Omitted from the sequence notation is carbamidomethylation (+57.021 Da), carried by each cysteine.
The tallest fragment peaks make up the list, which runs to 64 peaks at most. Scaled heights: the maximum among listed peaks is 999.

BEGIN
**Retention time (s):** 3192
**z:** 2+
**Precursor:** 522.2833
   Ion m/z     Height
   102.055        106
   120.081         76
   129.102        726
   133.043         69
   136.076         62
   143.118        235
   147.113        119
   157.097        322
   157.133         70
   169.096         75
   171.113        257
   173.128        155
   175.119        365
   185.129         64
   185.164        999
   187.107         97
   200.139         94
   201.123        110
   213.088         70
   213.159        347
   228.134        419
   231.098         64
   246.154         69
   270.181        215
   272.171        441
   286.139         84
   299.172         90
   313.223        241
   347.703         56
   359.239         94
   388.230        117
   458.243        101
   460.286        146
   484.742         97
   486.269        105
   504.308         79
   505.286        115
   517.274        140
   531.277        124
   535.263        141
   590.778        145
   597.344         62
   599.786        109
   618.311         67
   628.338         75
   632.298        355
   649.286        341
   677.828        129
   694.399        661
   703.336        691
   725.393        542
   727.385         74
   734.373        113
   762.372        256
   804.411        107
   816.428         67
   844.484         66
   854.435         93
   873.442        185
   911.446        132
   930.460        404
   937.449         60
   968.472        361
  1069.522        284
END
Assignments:
175.12 y1
246.15 y2
388.23 y4
517.27 y5
632.30 y6
703.34 y7
816.43 y8
873.44 y9
930.46 y10
171.11 b2
228.13 b3
143.12 a2
200.14 a3
299.17 int. GGLA
102.06 immonium E
Candidate: LGGLADEAAAR
Match probability: 0.90
Competing matches: none
Molecular formula: C43H74N14O16; Calculated mass: 1042.5407 Da; Precursor mass error: +10.8 ppm; Intensity explained: 28%; Measured neutral mass: 1042.552 Da
Apparently also in the isolation window: IVGVETGGCPHTAIR/3 at m/z 522.94, with b2 213.16, b3 270.18, y3 359.24, y4 460.29, y5 597.34, y6 694.40, y7 854.44, y8 911.45, y9 968.47, y10 1069.52

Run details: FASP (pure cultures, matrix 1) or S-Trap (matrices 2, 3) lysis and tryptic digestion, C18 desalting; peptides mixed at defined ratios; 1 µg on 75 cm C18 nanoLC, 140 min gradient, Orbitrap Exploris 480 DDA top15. Digested with trypsin. The peptide ions were fragmented by HCD; the mass spectrometer was Orbitrap Exploris 480.